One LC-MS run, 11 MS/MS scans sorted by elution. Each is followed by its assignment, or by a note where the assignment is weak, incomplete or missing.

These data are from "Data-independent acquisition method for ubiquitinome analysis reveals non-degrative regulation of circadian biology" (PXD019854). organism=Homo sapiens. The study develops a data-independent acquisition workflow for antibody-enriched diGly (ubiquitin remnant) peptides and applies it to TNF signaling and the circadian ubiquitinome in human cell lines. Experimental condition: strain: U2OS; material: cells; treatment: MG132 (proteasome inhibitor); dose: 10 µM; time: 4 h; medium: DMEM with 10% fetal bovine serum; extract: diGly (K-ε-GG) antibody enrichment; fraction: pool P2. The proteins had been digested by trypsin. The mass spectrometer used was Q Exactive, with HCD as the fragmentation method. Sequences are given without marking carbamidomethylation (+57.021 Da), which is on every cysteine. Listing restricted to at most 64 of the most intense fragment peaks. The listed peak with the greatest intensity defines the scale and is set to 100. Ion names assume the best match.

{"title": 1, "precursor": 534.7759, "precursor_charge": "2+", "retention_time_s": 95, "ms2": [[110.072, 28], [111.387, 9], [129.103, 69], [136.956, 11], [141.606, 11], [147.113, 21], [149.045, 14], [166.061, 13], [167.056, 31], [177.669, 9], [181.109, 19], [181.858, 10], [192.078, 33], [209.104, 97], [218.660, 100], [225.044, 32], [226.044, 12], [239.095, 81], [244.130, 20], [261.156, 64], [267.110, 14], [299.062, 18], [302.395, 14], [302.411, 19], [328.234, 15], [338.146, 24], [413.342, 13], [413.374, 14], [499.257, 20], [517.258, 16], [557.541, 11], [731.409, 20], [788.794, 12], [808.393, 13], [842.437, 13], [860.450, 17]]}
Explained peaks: 209.104: b2; 129.103: y1-H2O; 261.156: y2; 110.072: imm(H); 338.146: b3; 147.113: y1; 499.257: y7++; 244.130: y2-NH3; 731.409: y5; 181.109: a2; 860.450: y6; 842.437: y6-H2O; 808.393: b6
Sequence: AHEK[+114.0429]LDNK - 90%

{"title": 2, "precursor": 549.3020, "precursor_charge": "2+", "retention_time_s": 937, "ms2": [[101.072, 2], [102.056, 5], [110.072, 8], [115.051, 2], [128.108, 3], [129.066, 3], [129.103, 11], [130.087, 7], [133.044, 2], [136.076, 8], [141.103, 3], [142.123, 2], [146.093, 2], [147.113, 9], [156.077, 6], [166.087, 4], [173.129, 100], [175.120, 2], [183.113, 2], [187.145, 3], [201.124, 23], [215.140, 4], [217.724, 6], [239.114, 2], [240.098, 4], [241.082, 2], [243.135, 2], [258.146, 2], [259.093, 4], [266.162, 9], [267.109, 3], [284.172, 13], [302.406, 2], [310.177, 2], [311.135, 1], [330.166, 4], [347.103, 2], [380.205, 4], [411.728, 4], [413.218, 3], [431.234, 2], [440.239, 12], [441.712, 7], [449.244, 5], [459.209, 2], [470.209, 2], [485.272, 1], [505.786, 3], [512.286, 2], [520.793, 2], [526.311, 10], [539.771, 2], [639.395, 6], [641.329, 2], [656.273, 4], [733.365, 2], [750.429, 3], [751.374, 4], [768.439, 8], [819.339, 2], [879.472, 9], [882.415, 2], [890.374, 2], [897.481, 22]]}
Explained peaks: nothing assigned
Sequence: no peptide assigned

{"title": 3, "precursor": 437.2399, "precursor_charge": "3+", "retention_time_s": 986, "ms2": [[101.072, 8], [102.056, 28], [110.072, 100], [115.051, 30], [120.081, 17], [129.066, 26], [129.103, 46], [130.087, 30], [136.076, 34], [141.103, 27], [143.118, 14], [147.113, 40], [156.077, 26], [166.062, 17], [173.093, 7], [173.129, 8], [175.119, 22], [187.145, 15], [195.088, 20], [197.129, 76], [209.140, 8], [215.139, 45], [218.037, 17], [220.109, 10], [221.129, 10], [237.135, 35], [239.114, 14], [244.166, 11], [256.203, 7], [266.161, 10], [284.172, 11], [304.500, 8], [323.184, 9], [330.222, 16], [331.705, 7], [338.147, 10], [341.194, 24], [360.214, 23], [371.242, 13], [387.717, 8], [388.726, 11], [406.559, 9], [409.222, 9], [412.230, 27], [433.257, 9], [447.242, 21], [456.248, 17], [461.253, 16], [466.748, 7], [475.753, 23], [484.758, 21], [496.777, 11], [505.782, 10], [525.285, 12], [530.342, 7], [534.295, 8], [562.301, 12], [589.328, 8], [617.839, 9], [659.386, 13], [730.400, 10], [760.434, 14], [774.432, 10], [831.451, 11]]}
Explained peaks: 110.072: imm(H); 129.103: y1-H2O; 215.139: a2; 147.113: y1; 130.087: y1-NH3; 102.056: a1; 341.194: y3; 475.753: y7-H2O++; 484.758: y7++; 120.081: imm(F); 461.253: b4-H2O; 562.301: b5-H2O; 525.285: y8-H2O++; 831.451: y6; 284.172: y2; 266.161: y2-H2O; 730.400: y5; 323.184: y3-H2O; 534.295: y8++
Sequence: EIVHTFK[+114.0429]GHK - 98%

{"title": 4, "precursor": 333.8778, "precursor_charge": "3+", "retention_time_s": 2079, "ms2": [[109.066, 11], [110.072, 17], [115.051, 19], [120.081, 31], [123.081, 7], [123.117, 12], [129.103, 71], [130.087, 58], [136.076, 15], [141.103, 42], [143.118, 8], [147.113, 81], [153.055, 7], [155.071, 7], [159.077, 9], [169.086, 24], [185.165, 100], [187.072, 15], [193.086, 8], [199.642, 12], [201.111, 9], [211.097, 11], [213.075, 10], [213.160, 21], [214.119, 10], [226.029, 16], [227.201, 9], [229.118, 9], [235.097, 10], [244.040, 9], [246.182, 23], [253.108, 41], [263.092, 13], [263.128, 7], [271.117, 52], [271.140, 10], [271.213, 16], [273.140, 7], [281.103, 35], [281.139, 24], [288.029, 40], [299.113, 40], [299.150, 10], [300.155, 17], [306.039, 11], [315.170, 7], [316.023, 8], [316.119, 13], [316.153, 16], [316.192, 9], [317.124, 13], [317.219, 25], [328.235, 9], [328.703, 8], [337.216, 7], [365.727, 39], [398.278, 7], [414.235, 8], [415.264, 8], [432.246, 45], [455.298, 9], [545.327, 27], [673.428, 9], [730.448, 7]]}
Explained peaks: 185.165: a2; 147.113: y1; 129.103: y1-H2O; 130.087: y1-NH3; 432.246: y4; 545.327: y5; 317.219: y3; 246.182: y2; 213.160: b2; 300.155: int(IDA); 455.298: b3; 414.235: y4-H2O
Sequence: LVK[+114.0429]IDAVK - 95%

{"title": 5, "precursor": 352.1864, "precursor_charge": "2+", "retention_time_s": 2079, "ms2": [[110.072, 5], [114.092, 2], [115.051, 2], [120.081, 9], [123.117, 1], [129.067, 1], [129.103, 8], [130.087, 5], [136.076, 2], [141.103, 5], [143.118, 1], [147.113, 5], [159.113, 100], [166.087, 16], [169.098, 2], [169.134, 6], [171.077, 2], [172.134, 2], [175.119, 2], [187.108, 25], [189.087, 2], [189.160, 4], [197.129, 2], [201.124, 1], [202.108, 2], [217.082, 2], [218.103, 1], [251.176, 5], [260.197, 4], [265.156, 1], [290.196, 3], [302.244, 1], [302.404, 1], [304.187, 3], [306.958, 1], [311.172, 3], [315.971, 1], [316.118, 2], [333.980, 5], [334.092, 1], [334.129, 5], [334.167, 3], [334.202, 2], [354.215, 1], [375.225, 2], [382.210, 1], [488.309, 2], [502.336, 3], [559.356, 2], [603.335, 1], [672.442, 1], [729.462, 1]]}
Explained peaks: nothing assigned
Sequence: none found

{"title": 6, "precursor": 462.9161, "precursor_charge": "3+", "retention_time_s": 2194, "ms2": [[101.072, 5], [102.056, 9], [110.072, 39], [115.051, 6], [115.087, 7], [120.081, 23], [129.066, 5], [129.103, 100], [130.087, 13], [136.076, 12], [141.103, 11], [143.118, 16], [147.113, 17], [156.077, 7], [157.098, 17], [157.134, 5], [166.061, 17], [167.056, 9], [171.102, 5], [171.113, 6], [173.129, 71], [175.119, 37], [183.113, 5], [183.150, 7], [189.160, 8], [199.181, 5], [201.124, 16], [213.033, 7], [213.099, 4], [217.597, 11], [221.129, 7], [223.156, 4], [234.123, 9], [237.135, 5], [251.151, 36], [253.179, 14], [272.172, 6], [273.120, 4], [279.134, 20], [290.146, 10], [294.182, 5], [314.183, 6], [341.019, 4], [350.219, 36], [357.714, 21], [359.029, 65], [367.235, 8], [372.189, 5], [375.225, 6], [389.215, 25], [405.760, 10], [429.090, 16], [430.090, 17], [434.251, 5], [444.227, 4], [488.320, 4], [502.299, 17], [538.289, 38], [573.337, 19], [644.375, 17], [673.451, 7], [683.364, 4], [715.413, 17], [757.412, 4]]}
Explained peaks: 129.103: a2; 175.119: y1; 389.215: y3; 573.337: y5; 715.413: y7; 157.098: b2; 502.299: y4; 644.375: y6; 290.146: y2; 102.056: imm(E); 372.189: b7++; 273.120: y2-NH3
Sequence: GVSGEK[+114.0429]AAALVDR - 99%

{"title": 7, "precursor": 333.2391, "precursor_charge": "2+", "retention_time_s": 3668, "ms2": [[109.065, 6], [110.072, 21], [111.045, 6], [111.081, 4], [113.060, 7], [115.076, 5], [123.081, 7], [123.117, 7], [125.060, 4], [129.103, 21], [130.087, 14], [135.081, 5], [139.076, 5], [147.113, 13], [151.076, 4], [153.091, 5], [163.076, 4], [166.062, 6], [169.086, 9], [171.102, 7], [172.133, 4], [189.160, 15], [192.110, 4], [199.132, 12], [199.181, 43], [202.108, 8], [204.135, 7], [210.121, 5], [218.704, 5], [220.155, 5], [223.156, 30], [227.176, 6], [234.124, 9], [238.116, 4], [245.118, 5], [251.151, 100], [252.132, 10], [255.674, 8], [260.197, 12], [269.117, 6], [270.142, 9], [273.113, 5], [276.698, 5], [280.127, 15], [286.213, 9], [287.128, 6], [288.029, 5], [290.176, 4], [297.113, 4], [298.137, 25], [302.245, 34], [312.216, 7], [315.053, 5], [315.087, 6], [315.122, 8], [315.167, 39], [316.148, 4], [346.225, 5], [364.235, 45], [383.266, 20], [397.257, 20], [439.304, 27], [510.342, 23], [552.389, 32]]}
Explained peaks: nothing assigned
Sequence: no peptide assigned

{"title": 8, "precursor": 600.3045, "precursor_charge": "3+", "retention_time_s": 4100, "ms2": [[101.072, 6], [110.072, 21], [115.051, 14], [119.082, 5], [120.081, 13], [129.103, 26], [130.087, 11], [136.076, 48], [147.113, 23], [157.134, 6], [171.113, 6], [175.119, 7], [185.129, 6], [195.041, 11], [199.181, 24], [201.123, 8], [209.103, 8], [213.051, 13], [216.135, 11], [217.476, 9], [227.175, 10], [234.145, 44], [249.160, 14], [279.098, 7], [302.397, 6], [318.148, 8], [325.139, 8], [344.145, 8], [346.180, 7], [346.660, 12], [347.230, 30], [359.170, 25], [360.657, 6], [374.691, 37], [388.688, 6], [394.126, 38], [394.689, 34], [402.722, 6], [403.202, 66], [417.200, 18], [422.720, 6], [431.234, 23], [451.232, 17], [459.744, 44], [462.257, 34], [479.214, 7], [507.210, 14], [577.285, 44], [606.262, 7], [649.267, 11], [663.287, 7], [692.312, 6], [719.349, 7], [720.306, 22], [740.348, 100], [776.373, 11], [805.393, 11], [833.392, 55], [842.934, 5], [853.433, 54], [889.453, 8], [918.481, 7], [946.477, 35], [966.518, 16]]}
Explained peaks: nothing assigned
Sequence: unknown

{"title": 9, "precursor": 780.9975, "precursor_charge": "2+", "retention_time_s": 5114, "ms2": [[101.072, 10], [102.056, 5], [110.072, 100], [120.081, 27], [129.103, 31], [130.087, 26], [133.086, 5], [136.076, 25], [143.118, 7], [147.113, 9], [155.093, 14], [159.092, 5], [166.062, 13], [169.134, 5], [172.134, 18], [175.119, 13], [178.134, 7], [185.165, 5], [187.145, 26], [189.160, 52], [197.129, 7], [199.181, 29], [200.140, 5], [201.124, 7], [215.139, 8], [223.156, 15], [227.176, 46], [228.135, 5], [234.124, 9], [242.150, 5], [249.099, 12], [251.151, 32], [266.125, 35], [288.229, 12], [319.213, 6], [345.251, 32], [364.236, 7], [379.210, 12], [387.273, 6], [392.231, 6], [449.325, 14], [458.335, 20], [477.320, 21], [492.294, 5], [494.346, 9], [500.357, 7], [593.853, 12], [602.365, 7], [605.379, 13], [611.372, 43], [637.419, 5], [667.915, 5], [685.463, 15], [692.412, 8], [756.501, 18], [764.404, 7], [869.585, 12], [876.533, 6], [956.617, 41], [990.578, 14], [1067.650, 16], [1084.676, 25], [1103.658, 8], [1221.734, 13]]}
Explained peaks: nothing assigned
Sequence: not identified

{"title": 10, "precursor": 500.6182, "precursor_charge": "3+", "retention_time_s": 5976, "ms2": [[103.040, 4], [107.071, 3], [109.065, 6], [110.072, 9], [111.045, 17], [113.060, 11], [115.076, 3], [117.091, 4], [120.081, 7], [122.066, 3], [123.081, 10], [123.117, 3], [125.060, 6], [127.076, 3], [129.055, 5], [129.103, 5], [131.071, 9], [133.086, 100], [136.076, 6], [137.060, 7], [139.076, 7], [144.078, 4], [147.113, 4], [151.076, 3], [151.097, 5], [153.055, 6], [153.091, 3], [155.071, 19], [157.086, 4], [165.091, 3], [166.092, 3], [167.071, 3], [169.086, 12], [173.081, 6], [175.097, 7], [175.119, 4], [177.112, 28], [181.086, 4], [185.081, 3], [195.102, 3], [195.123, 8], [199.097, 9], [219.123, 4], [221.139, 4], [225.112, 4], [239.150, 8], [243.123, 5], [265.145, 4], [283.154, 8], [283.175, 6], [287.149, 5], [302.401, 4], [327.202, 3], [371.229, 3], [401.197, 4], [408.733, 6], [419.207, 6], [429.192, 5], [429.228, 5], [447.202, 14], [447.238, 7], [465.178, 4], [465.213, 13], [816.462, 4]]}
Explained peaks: nothing assigned
Sequence: no confident match

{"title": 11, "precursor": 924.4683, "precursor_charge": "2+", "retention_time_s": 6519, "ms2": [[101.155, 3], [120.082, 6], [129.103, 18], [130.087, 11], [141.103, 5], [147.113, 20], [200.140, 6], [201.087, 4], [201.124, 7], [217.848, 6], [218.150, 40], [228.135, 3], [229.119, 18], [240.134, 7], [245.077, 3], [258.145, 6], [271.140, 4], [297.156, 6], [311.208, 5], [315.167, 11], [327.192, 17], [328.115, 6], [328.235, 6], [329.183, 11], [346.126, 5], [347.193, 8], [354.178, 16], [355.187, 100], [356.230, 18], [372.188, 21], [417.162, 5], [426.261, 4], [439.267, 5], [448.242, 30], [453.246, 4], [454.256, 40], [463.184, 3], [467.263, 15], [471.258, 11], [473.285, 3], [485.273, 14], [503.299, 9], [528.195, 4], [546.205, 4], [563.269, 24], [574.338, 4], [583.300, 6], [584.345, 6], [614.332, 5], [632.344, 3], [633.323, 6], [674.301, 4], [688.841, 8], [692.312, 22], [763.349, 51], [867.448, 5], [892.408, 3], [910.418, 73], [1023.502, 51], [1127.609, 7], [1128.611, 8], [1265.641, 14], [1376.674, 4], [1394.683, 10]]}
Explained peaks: nothing assigned
Sequence: unknown